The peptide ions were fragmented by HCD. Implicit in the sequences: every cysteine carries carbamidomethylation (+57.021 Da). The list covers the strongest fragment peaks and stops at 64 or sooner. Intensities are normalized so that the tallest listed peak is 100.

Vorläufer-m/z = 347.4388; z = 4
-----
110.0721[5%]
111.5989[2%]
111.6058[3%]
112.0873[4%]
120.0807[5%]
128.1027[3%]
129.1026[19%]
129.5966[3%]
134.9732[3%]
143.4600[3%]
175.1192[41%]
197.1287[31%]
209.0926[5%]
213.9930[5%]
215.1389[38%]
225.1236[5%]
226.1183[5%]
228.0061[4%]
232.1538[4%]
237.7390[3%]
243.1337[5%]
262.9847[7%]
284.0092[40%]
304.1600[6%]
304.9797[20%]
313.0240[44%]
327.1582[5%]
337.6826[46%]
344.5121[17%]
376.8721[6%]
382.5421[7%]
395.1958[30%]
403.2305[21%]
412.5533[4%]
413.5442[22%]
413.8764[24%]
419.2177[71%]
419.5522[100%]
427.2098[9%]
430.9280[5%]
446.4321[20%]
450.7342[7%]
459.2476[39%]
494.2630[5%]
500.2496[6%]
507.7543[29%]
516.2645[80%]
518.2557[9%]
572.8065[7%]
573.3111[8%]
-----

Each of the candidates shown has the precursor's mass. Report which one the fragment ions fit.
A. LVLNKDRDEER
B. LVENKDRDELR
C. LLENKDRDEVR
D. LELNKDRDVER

Best fit: D
Matched b and y ions per candidate: 2 for A, 1 for B, 8 for C and 11 for D.

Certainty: firm
Peaks accounted for: y8++ at 516.2645, y5++ at 337.6826, y1 at 175.1192, y7++ at 459.2476, a2 at 215.1389, y6++ at 395.1958, y8-NH3++ at 507.7543, y3 at 403.2305, y8+++ at 344.5121, y4 at 518.2557, y9++ isotope at 573.3111, y9++ at 572.8065, y7-NH3++ at 450.7342, y4-H2O at 500.2496, y2 at 304.1600, b2 at 243.1337, b2-H2O at 225.1236, imm(R-NH3) at 112.0873